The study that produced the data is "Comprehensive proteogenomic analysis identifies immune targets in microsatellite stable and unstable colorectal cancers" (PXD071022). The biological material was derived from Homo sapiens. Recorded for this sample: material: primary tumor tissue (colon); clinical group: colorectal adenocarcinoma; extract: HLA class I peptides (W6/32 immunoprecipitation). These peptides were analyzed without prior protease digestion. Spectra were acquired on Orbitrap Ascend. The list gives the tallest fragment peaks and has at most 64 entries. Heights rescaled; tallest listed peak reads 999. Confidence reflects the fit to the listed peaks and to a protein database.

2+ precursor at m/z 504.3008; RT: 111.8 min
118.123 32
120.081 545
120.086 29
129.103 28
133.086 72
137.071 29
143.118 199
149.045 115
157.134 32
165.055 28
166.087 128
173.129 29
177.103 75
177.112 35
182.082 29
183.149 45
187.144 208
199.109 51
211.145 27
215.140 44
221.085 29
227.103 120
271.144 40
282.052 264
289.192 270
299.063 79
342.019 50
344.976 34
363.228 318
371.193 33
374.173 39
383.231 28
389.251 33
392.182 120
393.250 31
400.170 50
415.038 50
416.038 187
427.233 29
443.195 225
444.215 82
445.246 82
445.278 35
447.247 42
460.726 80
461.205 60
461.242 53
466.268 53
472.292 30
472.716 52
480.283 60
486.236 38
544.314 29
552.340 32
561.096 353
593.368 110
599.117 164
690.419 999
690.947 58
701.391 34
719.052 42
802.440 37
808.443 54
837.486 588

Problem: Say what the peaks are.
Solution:
393.25,y3
480.28,y4
593.37,y5
690.42,y6
837.49,y7
129.10,y1-H2O
143.12,a2
445.25,internal FPLS
544.31,internal PLSFV
120.08,Imm-F

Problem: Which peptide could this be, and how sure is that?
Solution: GIFPLSFVK, probability 99%

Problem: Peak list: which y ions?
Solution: y3, y4, y5, y6 and y7.